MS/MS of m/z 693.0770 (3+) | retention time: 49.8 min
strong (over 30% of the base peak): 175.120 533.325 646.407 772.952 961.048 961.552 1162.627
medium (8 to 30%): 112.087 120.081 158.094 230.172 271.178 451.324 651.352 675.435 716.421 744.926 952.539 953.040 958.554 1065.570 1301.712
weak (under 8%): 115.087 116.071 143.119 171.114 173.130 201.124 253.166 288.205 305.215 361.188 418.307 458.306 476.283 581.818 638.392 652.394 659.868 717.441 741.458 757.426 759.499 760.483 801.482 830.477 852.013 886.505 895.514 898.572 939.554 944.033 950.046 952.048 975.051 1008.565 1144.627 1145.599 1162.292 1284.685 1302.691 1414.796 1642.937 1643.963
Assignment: [TMTpro]-LDLIRPGSFQGLTSLR
Confidence in the match: secure
PTMs: a TMTpro tag on the N-terminus; Elemental formula: C87[13C]7H158N24[15N]2O26; Monoisotopic mass: 2076.2016 Da; Precursor error: +3.6 ppm; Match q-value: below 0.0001; Protein match: Leucine-rich repeat-containing protein 4B (Lrrc4b, P0C192); Neutral mass: 2076.209 Da; Residues whose order the peaks leave open: S8-F9, T13-S14
Fragment ions: 112.087 is R-NH3 immonium, 120.081 is F immonium, 143.119 is internal GL-CO, 158.094 is y1-NH3, 171.114 is internal GL, 173.130 is internal SL-CO, 175.120 is y1, 201.124 is internal SL, 271.178 is y2-NH3, 288.205 is y2, 305.215 is intact tag, 418.307 is b1, 458.306 is b5++, 476.283 is y4, 533.325 is b2, 581.818 is y11++, 646.407 is b3, 651.352 is y12-NH3++, 652.394 is b9++, 659.868 is y12++, 716.421 is b10++, 744.926 is b11++, 757.426 is y7-NH3, 759.499 is b4, 772.952 is y14++, 801.482 is b12++, 830.477 is y15++, 886.505 is b14-H2O++, 895.514 is b14++, 898.572 is b5-NH3, 952.048 is b15++, 1008.565 is y9, 1065.570 is y10, 1144.627 is y11-H2O, 1145.599 is y11-NH3, 1162.627 is y11, 1301.712 is y12-NH3, 1414.796 is b10-NH3

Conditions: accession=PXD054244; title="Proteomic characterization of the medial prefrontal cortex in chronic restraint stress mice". The sample was prepared from Mus musculus. Experimental condition: material: medial prefrontal cortex. Digestion protease: trypsin. Data acquired on Orbitrap Fusion Lumos.